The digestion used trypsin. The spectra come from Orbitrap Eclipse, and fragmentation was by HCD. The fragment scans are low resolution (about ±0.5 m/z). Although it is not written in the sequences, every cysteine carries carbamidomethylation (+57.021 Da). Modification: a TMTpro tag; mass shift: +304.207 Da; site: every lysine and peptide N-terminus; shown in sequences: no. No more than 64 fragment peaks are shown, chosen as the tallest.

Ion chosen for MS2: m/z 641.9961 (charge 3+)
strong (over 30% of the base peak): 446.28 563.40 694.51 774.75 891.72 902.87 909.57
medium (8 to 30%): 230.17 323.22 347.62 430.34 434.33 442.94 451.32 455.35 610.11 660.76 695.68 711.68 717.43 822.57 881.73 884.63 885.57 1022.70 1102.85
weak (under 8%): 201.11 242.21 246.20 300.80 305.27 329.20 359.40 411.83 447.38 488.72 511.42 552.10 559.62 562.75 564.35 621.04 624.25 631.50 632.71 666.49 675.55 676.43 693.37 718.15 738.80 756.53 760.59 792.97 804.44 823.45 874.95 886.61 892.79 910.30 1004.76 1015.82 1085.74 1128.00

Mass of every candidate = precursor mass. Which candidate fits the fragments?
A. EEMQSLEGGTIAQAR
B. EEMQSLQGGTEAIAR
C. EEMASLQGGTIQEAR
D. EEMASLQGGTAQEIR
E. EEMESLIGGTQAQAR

EEMQSLQGGTEAIAR, option B.

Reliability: firm
Marked peaks:
- 246.20: y_2
- 430.34: y_4
- 434.33: b_1
- 442.94: y_9-18^2
- 455.35: b_5^2
- 552.10: y_11^2
- 559.62: y_5
- 563.40: b_2
- 564.35: b_2 isotope
- 660.76: y_6
- 666.49: a_3
- 694.51: b_3
- 695.68: b_3 isotope
- 717.43: y_7
- 774.75: y_8 or b_12-18^2
- 822.57: b_4
- 823.45: b_4 isotope
- 884.63: y_9-18
- 885.57: y_9-17
- 886.61: y_9-17 isotope
- 891.72: b_5-18
- 892.79: b_5-18 isotope
- 902.87: y_9
- 909.57: b_5
- 1004.76: b_6-18
- 1015.82: y_10
- 1022.70: b_6
- 1102.85: y_11